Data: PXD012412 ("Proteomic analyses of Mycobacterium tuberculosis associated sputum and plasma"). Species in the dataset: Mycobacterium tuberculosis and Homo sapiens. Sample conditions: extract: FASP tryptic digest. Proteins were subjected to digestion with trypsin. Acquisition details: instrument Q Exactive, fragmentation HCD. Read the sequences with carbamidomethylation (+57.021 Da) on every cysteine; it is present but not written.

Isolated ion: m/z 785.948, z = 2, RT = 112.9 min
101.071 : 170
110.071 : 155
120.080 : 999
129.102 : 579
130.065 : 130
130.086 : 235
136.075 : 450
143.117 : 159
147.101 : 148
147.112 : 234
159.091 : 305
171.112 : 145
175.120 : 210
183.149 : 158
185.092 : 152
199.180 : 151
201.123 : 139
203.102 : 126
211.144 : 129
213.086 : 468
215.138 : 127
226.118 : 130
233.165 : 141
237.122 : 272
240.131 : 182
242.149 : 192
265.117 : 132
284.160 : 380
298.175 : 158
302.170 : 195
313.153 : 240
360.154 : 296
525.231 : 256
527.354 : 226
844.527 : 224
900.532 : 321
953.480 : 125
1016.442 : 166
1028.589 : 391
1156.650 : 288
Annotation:
ion	m/z
y1+ +R	175.120
y8+	900.532
y9+ +Q	1028.589
y10+ +Q	1156.650
b3+ +TSI	302.170
b3-H2O+	284.160
Q immonium	101.071
Shortlist:
#1 TSILQQLPLLSAMR [0.85]
#2 something else [0.15]
Mods: none; Molecular formula: C69H123N19O20S; Matched intensity: 20%; Bonds covered: 5 of 13; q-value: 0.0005; Source protein: BPI fold-containing family B member 1 (BPIFB1, Q8TDL5); Species: Homo sapiens; Precursor neutral mass: 1569.881 Da; Cleavage: one end was not made by the enzyme; Order not shown by the fragments: T1-I3, L7-M13